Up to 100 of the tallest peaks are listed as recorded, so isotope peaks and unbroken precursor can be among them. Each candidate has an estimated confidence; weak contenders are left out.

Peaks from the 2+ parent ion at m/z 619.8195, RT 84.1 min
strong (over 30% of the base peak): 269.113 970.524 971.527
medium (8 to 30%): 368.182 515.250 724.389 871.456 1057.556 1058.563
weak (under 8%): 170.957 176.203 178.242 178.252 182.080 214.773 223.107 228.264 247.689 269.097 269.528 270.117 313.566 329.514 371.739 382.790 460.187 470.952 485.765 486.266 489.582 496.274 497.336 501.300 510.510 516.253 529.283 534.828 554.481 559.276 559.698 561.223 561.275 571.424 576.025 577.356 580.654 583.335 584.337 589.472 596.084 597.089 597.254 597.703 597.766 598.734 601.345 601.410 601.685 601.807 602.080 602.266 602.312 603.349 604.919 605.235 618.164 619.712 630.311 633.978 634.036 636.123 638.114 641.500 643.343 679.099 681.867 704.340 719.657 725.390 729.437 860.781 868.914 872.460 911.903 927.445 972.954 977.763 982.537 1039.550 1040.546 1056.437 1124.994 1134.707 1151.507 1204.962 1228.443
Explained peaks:
ion	m/z
b9	970.524
y2	269.113
b9+i	971.527
b10	1057.556
b7	724.389
y4	515.250
b8	871.456
b10+i	1058.563
y3	368.182
b7+i	725.390
b8+i	872.460
y1	182.080
b10-H2O+i	1040.546
y8	927.445
y4+i	516.253
b10-H2O	1039.550
b5	496.274
y2+i	270.117
Candidate: LPTPSDIFVSY (very high, 99%)
Theoretical neutral mass: 1237.6231 Da; Precursor mass error: +1.1 ppm; Backbone bonds with an ion: 6 of 10; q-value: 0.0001; Source protein: Caspase-9 (CASP9, P55211); Measured neutral mass: 1237.624 Da; Order not shown by the fragments: L1-T3, P4-S5, D6-I7

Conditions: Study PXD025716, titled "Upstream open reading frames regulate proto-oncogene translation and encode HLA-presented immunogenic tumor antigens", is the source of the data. Organism(s): Homo sapiens. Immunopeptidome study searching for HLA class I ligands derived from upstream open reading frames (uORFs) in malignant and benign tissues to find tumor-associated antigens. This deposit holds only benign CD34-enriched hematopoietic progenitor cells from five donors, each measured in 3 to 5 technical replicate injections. Recorded for this sample: material: CD34-enriched hematopoietic progenitor cells from mobilized blood; clinical group: benign (no hematological malignancy); extract: HLA class I peptides (W6/32 immunoaffinity); method: nano-LC-MS/MS, Orbitrap Fusion Lumos, CID, positive. The peptides went into the measurement without being digested by a protease. Fragmentation technique: CID.